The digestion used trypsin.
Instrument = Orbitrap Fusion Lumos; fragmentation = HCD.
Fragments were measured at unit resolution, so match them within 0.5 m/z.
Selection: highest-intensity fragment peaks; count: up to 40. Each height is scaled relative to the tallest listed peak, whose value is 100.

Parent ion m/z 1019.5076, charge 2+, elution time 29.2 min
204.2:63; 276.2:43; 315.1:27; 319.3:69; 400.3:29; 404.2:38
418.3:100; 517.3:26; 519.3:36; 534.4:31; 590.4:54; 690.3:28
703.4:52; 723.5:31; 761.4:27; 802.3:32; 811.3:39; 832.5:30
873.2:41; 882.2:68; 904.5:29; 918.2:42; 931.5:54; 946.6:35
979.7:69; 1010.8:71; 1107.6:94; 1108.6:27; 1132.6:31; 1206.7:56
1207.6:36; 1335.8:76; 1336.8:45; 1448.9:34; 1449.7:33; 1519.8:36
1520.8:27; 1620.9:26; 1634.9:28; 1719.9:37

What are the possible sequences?
1) FKQDAIEVKDDTMVVDGK - 0.99

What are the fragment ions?
y2 204.2; b2 276.2; y3 319.3; y4-H2O 400.3; b3 404.2; y4 418.3; y5 517.3; b4 519.3; b5 590.4; b6 703.4; b13²⁺ 761.4; b7 832.5; y16²⁺ 882.2; b16²⁺ 918.2; b8 931.5; y9 979.7; prec-H2O²⁺ 1010.8; y10 1107.6; y10 isotope 1108.6; y11 1206.7; y11 isotope 1207.6; y12 1335.8; y12 isotope 1336.8; y13 1448.9; y13 isotope 1449.7; y14 1519.8; y14 isotope 1520.8; b14 1620.9; y15 1634.9; b15 1719.9

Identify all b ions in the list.
b2, b3, b4, b5, b6, b7, b8, b13, b14, b15 and b16.